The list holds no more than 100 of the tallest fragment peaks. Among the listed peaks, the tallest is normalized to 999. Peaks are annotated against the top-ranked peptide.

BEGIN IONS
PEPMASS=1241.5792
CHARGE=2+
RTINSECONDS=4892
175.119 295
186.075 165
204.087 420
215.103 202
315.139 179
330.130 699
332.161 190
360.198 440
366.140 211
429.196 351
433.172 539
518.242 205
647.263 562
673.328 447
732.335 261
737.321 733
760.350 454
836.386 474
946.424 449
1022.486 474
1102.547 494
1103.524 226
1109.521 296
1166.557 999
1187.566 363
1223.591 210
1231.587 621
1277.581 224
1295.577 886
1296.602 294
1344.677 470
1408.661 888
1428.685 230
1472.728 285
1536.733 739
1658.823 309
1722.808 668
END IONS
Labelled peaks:
mz,ion
175.119,y(1)
215.103,b(2)
330.130,b(3)
332.161,int W(diox)L
360.198,y(3)
429.196,b(4)
433.172,int DVW(diox)
647.263,b(5)
673.328,y(6)-CH4SO
737.321,y(6)
760.350,b(6)
836.386,y(7)
946.424,b(7)
1022.486,y(9)
1102.547,y(11)-CH4SO
1109.521,y(10)
1166.557,y(11)
1187.566,b(9)
1231.587,y(12)-CH4SO
1277.581,y(12)-H2O
1295.577,y(12)
1344.677,y(13)-CH4SO
1408.661,y(13)
1472.728,y(14)-CH4SO
1536.733,y(14)
1722.808,y(15)
What it could be:
1) DVDVW(diox)LWQLEGSSVVTM(ox)EGQR | strong, 90%
Modified residues: dioxidation on W5 and oxidation on M17
Calculated mass: 2481.1482 Da
Matched intensity: 83%
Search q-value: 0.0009
Precursor neutral mass: 2481.144 Da

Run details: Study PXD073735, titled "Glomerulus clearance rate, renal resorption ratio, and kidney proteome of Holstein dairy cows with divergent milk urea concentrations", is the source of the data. The sample analysed here came from Bos taurus. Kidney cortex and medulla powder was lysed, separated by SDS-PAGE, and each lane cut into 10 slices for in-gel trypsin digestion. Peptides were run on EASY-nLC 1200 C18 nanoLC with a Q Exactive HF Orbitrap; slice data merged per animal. Sample conditions: strain: German Holstein; material: kidney cortex and medulla; medium: total mixed ration, 15% crude protein. Protease used: trypsin. The measurements were made on Q Exactive HF.